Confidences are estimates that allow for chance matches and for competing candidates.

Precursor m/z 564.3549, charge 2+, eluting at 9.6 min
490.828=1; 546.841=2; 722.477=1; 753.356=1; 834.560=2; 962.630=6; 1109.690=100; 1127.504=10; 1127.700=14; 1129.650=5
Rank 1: unknown
Precursor neutral mass: 1126.695 Da

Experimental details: Organism of origin: Caenorhabditis elegans. Protease: Glu-C.